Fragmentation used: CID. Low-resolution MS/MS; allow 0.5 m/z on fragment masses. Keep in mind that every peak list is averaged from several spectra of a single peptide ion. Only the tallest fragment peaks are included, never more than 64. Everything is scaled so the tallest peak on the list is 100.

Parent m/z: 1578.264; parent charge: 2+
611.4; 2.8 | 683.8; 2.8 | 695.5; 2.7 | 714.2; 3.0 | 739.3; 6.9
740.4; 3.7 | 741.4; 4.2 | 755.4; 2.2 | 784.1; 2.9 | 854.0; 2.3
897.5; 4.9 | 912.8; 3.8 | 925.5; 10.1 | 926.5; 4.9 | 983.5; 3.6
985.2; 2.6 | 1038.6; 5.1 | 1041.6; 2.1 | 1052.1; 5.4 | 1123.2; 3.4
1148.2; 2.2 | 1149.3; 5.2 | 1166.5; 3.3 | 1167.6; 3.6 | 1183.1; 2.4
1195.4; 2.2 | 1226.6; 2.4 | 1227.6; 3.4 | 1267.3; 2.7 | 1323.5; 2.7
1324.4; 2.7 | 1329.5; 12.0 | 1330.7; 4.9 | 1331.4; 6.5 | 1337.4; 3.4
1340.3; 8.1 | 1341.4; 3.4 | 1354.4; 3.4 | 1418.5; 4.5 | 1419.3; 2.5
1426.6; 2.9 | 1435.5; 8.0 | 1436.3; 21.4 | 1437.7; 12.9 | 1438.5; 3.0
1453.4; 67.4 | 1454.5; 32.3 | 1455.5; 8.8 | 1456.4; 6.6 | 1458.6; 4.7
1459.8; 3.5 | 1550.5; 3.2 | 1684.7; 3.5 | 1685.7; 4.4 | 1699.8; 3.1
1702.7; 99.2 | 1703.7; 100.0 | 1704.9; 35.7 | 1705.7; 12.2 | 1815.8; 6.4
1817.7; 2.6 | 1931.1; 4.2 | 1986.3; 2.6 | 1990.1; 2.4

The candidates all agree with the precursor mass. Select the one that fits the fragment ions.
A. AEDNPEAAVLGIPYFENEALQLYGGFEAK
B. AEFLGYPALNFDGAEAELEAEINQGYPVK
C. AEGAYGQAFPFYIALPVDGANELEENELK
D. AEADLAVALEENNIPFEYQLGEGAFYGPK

Option D.

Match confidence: 99%
Annotated peaks:
- y5, 611.4
- y7, 739.3
- y7 M+1, 740.4
- b8, 741.4
- y9, 925.5
- y9 M+1, 926.5
- b10, 983.5
- y10, 1038.6
- y11, 1166.5
- b12, 1226.6
- b13-NH3, 1323.5
- b13-NH3 M+1, 1324.4
- y12, 1329.5
- y12 M+1, 1330.7
- b13, 1340.3
- b13 M+1, 1341.4
- b14-H2O, 1435.5
- b14, 1453.4
- b14 M+1, 1454.5
- y13, 1458.6
- b15, 1550.5
- y15-H2O, 1684.7
- y15-NH3, 1685.7
- y15, 1702.7
- y15 M+1, 1703.7
- y16, 1815.8